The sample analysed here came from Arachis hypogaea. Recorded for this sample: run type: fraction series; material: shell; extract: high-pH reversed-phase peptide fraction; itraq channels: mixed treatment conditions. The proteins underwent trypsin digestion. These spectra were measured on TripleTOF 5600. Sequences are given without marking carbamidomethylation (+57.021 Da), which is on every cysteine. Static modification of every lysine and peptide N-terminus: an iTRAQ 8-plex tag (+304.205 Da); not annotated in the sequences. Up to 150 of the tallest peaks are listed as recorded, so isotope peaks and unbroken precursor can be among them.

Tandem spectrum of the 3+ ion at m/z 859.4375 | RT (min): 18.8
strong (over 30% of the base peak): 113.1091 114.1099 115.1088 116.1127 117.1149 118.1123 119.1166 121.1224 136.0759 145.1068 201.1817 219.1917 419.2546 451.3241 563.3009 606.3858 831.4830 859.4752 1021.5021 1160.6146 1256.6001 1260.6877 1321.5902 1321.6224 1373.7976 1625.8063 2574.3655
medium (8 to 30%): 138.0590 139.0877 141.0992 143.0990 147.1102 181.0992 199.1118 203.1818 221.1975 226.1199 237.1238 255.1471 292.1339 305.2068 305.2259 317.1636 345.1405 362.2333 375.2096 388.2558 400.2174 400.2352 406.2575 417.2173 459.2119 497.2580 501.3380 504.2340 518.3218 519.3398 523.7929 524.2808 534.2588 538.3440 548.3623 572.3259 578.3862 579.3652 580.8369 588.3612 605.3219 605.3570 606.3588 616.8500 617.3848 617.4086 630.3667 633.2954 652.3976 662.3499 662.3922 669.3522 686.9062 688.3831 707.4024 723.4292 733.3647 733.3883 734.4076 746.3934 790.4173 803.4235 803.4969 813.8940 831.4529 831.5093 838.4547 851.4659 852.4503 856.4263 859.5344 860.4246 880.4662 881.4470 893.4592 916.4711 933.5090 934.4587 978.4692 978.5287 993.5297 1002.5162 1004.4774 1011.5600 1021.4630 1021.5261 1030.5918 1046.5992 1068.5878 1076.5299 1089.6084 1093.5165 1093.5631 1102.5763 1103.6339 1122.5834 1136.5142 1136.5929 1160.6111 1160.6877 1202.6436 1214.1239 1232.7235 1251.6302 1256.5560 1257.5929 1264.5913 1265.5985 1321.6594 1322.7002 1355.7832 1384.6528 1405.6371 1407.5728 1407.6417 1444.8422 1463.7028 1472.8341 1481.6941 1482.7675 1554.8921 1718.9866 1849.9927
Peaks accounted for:
y4 400.24
y5 563.30
y6 662.35
y7 790.42
y10 1093.52
y11 1256.60
y12 1384.65
b1 406.26
b2 519.34
b3 606.39
b5 831.48
y2-17 255.15
b2-18 501.34
b3-18 588.36
b7-18 1011.56
a3 578.39
Imm-Y 136.08
tag reporter 113.11
tag reporter 114.11
tag reporter 115.11
tag reporter 116.11
tag reporter 117.11
tag reporter 118.11
tag reporter 119.12
tag reporter 121.12
y11 isotope 1257.59
Call: TLSPQPTYQYDSTQVYGAPR
Est. probability: 99%
Not ruled out: none close
PTMs: only the fixed ones; Calculated mass: 2575.2861 Da; Precursor mass error: +1.8 ppm; Explained intensity: 25%; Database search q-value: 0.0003; From protein: K Homology domain-containing protein (Ahy_B05g078799, A0A444Z820); Protein positions: 799-818; Protein's organism: Arachis hypogaea; Order not shown by the fragments: P4-Q5, P6-Y8, D11-T13, G17-R20